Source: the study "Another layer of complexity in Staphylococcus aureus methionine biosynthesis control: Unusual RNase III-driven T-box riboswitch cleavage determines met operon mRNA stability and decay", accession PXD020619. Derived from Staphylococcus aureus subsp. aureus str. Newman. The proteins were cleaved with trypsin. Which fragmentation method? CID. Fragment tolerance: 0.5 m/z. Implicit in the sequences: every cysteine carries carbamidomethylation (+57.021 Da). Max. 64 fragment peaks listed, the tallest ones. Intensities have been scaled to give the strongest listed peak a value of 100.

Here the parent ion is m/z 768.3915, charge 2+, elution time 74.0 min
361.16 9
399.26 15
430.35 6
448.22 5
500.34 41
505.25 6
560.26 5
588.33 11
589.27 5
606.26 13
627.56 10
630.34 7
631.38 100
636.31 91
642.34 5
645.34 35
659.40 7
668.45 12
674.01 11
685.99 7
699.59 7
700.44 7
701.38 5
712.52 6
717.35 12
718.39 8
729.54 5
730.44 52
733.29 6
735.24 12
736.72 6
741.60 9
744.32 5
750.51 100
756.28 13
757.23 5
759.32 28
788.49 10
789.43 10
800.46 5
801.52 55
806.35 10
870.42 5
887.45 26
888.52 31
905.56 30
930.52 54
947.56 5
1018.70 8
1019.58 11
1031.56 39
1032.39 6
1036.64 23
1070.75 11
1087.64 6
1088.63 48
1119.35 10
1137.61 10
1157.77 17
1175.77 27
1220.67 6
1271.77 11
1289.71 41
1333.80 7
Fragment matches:
m/z 399.26: y3 +TIR(+10.01)
m/z 500.34: y4 +T
m/z 631.38: y5 +M
m/z 730.44: y6 +V
m/z 801.52: y7 +A
m/z 930.52: y8 +E
m/z 1031.56: y9 +T
m/z 1088.63: y10 +G
m/z 1175.77: y11 +S
m/z 1289.71: y12 +N
m/z 645.34: y12^2
m/z 361.16: b3 +FVN
m/z 448.22: b4 +S
m/z 505.25: b5 +G
m/z 606.26: b6 +T
m/z 735.24: b7 +E
m/z 806.35: b8 +A
m/z 905.56: b9 +V
m/z 1036.64: b10 +M
m/z 1137.61: b11 +T
m/z 712.52: y6-H2O
m/z 430.35: b4-H2O
m/z 588.33: b6-H2O
m/z 717.35: b7-H2O
m/z 789.43: b8-NH3
m/z 887.45: b9-H2O
m/z 1019.58: b10-NH3
m/z 1220.67: b12-H2O
m/z 1333.80: b13-H2O
m/z 759.32: p-H2O^2
m/z 1032.39: y9 iso1
Hits:
1. FVNSGTEAVMTTIR(+10.01)	almost certain, 99%
Modifications: a heavy SILAC label on R14
Formula: C59[13C]6H108N14[15N]4O22S
Calculated monoisotopic mass: 1534.7689 Da
Protein match: Glutamate-1-semialdehyde 2,1-aminomutase 2 (hemL2, A6QI46)
Protein positions: 114-127
Precursor neutral mass: 1534.768 Da